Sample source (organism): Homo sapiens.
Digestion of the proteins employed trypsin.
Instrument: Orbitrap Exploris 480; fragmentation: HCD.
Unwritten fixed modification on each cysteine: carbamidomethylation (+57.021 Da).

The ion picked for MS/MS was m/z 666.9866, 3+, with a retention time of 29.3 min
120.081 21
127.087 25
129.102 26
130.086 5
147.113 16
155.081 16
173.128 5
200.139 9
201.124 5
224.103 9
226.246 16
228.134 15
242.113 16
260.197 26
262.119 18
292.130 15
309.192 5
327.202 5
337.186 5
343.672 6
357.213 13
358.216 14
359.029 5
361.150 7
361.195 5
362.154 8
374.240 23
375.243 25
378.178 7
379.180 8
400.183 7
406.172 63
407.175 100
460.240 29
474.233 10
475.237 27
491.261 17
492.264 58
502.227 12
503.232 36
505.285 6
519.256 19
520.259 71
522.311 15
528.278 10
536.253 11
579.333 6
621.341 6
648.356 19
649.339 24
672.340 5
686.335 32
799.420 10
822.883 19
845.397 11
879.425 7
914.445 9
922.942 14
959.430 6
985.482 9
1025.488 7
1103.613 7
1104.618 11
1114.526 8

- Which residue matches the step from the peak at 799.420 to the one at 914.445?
  Observed 115.025, residue mass 115.027, matched to aspartate (D).

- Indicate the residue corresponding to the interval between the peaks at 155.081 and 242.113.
  Gap 87.032: serine (S), residue mass 87.032.

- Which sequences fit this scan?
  {"GPSLGEDTKEADLPEPSEK": "secure"}

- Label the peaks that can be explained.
  a2+ at 127.087 | y1-H2O+ at 129.102 | y1-NH3+ at 130.086 | y1+ at 147.113 | b2+ at 155.081 | b3-H2O+ at 224.103 | b3+ at 242.113 | b4-H2O+ at 337.186 | y6++ at 343.672 | y4+ at 460.240 | y12++ at 672.340 | y6+ at 686.335 | y7+ at 799.420 | y15++ at 822.883 | y16++ at 879.425 | y8+ at 914.445 | y17++ at 922.942 | y9+ at 985.482 | y10+ at 1114.526

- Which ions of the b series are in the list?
  b2 and b3.